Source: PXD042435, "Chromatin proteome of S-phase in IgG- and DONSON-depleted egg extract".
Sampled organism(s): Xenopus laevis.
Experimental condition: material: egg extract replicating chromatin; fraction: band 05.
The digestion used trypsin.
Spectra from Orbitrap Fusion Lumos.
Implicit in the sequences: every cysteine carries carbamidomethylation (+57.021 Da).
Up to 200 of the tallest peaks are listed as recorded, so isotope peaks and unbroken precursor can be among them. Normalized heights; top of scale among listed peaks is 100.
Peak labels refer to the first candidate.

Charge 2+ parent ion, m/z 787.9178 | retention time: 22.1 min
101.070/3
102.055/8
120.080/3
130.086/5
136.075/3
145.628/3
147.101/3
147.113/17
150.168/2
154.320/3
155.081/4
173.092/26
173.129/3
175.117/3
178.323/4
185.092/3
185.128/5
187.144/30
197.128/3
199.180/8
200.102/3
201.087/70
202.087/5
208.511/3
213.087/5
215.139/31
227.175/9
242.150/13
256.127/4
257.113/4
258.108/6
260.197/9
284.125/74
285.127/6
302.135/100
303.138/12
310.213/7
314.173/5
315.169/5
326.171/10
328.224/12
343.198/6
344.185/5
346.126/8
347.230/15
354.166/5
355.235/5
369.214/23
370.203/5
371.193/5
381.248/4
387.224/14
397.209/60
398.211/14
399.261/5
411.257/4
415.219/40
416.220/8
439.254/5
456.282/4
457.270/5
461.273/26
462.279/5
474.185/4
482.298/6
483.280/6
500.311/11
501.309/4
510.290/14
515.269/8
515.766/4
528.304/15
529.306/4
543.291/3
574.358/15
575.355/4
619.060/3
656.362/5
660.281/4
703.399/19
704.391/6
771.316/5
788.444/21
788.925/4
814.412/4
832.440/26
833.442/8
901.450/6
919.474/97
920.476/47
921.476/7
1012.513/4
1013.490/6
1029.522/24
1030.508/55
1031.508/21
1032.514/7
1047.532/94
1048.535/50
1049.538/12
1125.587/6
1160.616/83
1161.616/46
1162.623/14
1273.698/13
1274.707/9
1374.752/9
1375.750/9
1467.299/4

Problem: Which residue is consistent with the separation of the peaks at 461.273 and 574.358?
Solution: A gap of 113.085 fits leucine or isoleucine (L/I), residue mass 113.084.

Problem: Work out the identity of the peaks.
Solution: 101.070 imm. Q, 102.055 imm. E, 130.086 y_1-NH3+, 147.113 y_1+, 173.092 a_2+, 187.144 internal TL-CO, 197.128 internal TL-H2O, 199.180 internal LL-CO, 201.087 b_2+, 215.139 internal TL, 227.175 internal LL, 242.150 internal LQ, 260.197 y_2+, 284.125 b_3-H2O+, 285.127 b_3-H2O+ isotope, 302.135 b_3+, 303.138 b_3+ isotope, 310.213 internal TLL-H2O, 315.169 internal LNS, 328.224 internal TLL, 346.126 internal SEE, 347.230 y_3+, 355.235 internal LLQ, 387.224 a_4+, 397.209 b_4-H2O+, 398.211 b_4-H2O+ isotope, 415.219 b_4+, 416.220 b_4+ isotope, 456.282 internal TLLQ, 461.273 y_4+, 462.279 y_4+ isotope, 474.185 internal QSEE, 500.311 a_5+, 510.290 b_5-H2O+, 515.269 y_9-H2O++, 528.304 b_5+, 529.306 b_5+ isotope, 574.358 y_5+, 656.362 b_6+, 703.399 y_6+, 832.440 y_7+, 833.442 y_7+ isotope, 919.474 y_8+, 920.476 y_8+ isotope, 921.476 y_8+ 2nd isotope, 1029.522 y_9-H2O+, 1030.508 y_9-NH3+, 1031.508 y_9-NH3+ isotope, 1032.514 y_9-NH3+ 2nd isotope, 1047.532 y_9+, 1048.535 y_9+ isotope, 1049.538 y_9+ 2nd isotope, 1160.616 y_10+, 1161.616 y_10+ isotope, 1162.623 y_10+ 2nd isotope, 1273.698 y_11+, 1274.707 y_11+ isotope, 1374.752 y_12+, 1375.750 y_12+ isotope

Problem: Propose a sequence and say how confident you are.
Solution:
1. AETLLQSEELNSLK: 99%

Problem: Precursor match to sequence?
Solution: Computed m/z 787.9172, giving +0.7 ppm error.

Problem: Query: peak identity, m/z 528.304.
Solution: mz=528.304; ion=b_5+; description=the first 5 residues (AETLL), charge 1+

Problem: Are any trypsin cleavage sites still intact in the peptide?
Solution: The peptide contains none.